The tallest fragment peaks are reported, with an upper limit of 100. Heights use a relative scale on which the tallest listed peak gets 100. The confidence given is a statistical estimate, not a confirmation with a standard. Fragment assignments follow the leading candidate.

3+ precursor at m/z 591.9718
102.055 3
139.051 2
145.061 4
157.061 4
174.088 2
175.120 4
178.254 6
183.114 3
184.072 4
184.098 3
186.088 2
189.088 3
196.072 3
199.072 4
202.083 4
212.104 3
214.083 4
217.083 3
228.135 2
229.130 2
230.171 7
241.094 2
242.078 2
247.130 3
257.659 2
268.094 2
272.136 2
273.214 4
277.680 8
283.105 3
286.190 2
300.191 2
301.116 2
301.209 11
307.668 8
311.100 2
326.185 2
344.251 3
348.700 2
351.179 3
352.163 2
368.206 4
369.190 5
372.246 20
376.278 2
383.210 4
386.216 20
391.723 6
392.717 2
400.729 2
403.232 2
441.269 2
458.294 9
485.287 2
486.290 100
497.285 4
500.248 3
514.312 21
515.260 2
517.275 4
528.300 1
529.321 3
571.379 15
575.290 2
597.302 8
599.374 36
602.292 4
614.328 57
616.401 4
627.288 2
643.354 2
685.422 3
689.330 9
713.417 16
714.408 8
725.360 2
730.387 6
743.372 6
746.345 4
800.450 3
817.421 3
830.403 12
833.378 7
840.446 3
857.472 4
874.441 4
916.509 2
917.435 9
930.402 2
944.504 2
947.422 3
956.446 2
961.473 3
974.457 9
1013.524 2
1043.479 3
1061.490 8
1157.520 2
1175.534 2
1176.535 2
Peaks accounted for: y1+ +R (175.120), y3+ +PN (386.216), y4+ +E (515.260), y5+ +S (602.292), y6+ +S (689.330), y7+ +G (746.345), y8+ +S (833.378), y9+ +N (947.422), b2+ +[+229.1629]-K[+100.0160]A (529.321), b4+ +AN (714.408), b12++ (743.372), y2-NH3+ (272.136), y3-H2O+ (368.206), y3-NH3+ (369.190), y9-NH3+ (930.402), y10-NH3+ (1043.479), y11-NH3+ (1157.520), b4-H2O++ (348.700), immonium E (102.055), tag ion (230.171)
Possible identities:
#1 [+229.1629]-K[+100.0160]AANINSGSSEPNR - 0.40

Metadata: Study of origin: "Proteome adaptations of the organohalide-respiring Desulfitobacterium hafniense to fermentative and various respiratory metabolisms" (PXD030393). Species: Desulfitobacterium hafniense DCB-2. Conditions of this sample: strain: DCB-2; material: cells; extract: OFF-Gel peptide fraction; fraction: 02. Proteins were digested with trypsin. MS instrument: Orbitrap Fusion Lumos | fragmentation: HCD.